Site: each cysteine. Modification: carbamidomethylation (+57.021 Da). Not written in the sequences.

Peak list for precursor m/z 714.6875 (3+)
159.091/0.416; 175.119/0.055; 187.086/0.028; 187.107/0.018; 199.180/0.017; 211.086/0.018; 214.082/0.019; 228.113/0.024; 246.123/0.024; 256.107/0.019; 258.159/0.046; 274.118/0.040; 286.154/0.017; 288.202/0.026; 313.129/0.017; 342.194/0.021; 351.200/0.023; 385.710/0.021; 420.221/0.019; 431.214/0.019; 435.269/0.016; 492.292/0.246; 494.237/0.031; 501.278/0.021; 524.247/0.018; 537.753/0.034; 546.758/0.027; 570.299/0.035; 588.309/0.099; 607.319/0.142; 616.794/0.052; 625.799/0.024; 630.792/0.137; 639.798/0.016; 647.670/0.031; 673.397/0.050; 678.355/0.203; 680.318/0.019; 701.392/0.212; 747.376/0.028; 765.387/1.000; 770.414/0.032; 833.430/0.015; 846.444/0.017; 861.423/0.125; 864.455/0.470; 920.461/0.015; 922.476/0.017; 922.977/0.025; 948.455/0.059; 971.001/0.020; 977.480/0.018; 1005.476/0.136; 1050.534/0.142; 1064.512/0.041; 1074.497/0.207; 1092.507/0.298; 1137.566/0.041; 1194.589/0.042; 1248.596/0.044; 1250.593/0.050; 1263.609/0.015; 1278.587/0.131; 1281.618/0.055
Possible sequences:
  RLSGSSLCSGSWVSADGFLR: 99%
Mods: only the fixed ones
Molecular formula: C91H144N28O30S
Monoisotopic mass: 2141.0324 Da
Intensity explained: 92%
Bond coverage: 15 of 19
Source protein: Pre-mRNA-processing factor 40 homolog A (PRPF40A, O75400)
Location: 32-51
Residues whose order the peaks leave open: R1-S5
Annotation:
175.119: y1
288.202: y2
435.269: y3
492.292: y4
607.319: y5
678.355: y6
765.387: y7
864.455: y8
1050.534: y9
1137.566: y10
1194.589: y11
1281.618: y12
501.278: b5
588.309: b6
701.392: b7
351.200: b7^2
861.423: b8
431.214: b8^2
948.455: b9
1005.476: b10
1092.507: b11
546.758: b11^2
1278.587: b12
639.798: b12^2
747.376: y7-H2O
846.444: y8-H2O
1263.609: y12-H2O
570.299: b6-H2O
342.194: b7-H2O^2
494.237: b10-H2O^2
1074.497: b11-H2O
537.753: b11-H2O^2
630.792: b12-H2O^2
673.397: a7
833.430: a8
920.461: a9
977.480: a10
1064.512: a11
1250.593: a12
187.107: internal-VS
246.123: internal-SW-CO
256.107: internal-SW-H2O
258.159: internal-WV-CO
274.118: internal-SW
286.154: internal-WV
159.091: imm W

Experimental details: Species of origin: Homo sapiens. Experimental condition: strain: HEK293T; material: cells. Digestion: trypsin. Fragmentation was done with HCD.